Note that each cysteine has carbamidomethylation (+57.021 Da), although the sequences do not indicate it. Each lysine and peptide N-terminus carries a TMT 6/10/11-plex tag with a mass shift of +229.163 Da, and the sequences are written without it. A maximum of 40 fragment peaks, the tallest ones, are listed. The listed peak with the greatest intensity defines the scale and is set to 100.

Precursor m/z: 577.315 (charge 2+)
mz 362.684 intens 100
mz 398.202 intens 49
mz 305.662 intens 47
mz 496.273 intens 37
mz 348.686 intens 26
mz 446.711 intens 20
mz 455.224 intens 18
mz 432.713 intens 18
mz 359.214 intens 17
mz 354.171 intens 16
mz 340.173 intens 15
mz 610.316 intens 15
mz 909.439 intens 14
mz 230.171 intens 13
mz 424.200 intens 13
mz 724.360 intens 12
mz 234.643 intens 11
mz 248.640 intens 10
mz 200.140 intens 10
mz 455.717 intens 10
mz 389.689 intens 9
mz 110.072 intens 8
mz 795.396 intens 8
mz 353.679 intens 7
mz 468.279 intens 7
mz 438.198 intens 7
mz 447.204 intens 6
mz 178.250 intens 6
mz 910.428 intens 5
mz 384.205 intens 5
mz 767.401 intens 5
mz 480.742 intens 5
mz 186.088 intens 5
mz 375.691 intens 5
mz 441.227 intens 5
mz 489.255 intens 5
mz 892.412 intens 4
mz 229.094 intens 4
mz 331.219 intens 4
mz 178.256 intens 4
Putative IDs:
1) EHNNANIL, probable, 95%
Modified residues: only the fixed ones
Chemical formula: C46[13C]4H81N14[15N]O16
Theoretical neutral mass: 1152.6090 Da
Share of listed intensity explained: 64%
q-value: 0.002
Protein: Sugar-phosphate isomerase, RpiB/LacA/LacB family (Dhaf_4828, B8FZ71)
Measured neutral mass: 1152.615 Da
Stretches of unproven order: none
What each peak is: b4²⁺ 362.684, b5²⁺ 398.202, b2 496.273, b6-NH3²⁺ 446.711, b6²⁺ 455.224, b1 359.214, b4-NH3²⁺ 354.171, b3 610.316, b6 909.439, whole tag 230.171, b4 724.360, b5-NH3²⁺ 389.689, imm. H 110.072, b5 795.396, b4-H2O²⁺ 353.679, a2 468.279, a5 767.401, internal NA 186.088, b6-NH3 892.412, internal NN 229.094, a1 331.219

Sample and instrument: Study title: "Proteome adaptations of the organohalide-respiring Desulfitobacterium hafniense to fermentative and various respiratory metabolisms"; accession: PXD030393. Organism of origin: Desulfitobacterium hafniense DCB-2. Conditions of this sample: strain: DCB-2; material: cells; extract: OFF-Gel peptide fraction; fraction: 04. Proteins were cut into peptides with trypsin. Instrument = Orbitrap Fusion Lumos; fragmentation = HCD.